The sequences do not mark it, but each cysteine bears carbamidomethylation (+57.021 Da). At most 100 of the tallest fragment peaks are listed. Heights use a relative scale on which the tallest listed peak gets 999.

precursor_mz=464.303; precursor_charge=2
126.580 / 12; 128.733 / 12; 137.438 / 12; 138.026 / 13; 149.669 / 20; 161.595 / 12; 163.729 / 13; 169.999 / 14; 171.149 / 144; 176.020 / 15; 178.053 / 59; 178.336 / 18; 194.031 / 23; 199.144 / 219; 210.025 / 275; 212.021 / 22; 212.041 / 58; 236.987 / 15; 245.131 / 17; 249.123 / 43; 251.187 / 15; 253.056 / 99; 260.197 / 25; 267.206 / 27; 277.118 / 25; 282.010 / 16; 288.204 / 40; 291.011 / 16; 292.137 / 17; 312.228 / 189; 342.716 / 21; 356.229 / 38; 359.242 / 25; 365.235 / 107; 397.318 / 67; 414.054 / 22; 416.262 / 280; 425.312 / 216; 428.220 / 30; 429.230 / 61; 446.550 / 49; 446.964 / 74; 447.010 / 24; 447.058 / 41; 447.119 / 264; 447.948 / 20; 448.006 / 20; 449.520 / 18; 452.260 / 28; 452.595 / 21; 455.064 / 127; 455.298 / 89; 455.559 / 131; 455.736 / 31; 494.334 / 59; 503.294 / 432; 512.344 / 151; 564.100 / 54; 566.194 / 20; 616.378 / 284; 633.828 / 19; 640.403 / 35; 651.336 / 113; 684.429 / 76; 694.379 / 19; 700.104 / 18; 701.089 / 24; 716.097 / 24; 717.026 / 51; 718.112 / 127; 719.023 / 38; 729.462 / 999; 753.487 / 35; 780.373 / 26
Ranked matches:
- VVLLSGALR - almost certain, 99%
Bond coverage: 7 of 8; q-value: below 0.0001; Neutral mass: 926.591 Da; Residues whose order the peaks leave open: none
Peaks accounted for:
- 729.462: y7
- 503.294: y5
- 616.378: y6
- 416.262: y4
- 199.144: b2
- 425.312: b4
- 312.228: b3
- 512.344: b5
- 171.149: a2
- 365.235: y7(2+)
- 455.298: precursor-H2O(2+)
- 397.318: a4
- 494.334: b5-H2O
- 288.204: y2
- 356.229: y7-H2O(2+)
- 753.487: b8
- 640.403: b7
- 359.242: y3

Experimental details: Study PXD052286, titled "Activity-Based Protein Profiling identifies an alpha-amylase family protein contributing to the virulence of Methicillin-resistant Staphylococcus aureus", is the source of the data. Sample from Staphylococcus aureus. Conditions of this sample: strain: USA300 JE2; material: cells; medium: tryptic soy agar with 100 mM MgCl2; time: 24 h growth; extract: streptavidin enrichment of probe-labelled proteins. Proteins were digested with trypsin. MS2 spectra: CID, acquired on LTQ Orbitrap.